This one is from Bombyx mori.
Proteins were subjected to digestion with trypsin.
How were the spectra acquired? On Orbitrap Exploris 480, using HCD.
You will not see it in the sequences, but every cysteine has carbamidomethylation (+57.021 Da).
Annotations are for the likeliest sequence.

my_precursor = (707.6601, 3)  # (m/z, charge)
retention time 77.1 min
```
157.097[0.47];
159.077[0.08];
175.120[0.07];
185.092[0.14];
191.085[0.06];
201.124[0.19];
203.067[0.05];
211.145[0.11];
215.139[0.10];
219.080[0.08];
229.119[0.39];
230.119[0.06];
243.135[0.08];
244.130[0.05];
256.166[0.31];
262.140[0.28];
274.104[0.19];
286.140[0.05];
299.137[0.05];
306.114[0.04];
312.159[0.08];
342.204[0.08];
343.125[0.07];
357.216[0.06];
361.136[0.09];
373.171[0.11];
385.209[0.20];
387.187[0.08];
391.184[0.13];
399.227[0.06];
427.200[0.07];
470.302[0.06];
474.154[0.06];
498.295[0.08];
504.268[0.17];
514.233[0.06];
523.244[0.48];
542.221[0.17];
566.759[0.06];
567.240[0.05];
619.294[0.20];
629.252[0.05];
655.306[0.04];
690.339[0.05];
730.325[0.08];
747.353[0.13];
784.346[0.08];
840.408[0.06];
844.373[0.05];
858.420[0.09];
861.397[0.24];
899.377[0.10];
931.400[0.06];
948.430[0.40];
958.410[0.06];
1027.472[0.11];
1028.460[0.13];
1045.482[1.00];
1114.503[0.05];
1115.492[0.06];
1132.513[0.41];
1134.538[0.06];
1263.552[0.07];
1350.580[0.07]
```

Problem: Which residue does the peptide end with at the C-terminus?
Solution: K = lysine.

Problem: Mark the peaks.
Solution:
* 262.14 = y2+
* 391.18 = y3+
* 504.27 = y4+
* 619.29 = y5+
* 747.35 = y6+
* 861.40 = y7+
* 948.43 = y8+
* 1045.48 = y9+
* 523.24 = y9++
* 1132.51 = y10+
* 566.76 = y10++
* 1263.55 = y11+
* 1350.58 = y12+
* 157.10 = b2+
* 256.17 = b3+
* 385.21 = b4+
* 498.30 = b5+
* 858.42 = b9+
* 244.13 = y2-H2O+
* 373.17 = y3-H2O+
* 730.33 = y6-NH3+
* 844.37 = y7-NH3+
* 931.40 = y8-NH3+
* 1027.47 = y9-H2O+
* 1028.46 = y9-NH3+
* 1114.50 = y10-H2O+
* 1115.49 = y10-NH3+
* 840.41 = b9-H2O+
* 357.22 = a4+
* 470.30 = a5+
* 159.08 = internal SA
* 185.09 = internal SP
* 191.09 = internal SM-CO
* 201.12 = internal LS
* 203.07 = internal DS
* 215.14 = internal EL-CO
* 219.08 = internal SM
* 229.12 = internal VE
* 243.14 = internal EL
* 274.10 = internal SAD
* 299.14 = internal PSN
* 306.11 = internal SMS
* 342.20 = internal VEL
* 361.14 = internal SADS
* 387.19 = internal LSAD
* 542.22 = internal PSNQD
* 655.31 = internal PSNQDL

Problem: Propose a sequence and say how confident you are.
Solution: GVVELSADSMSPSNQDLEDK
Confidence: 0.99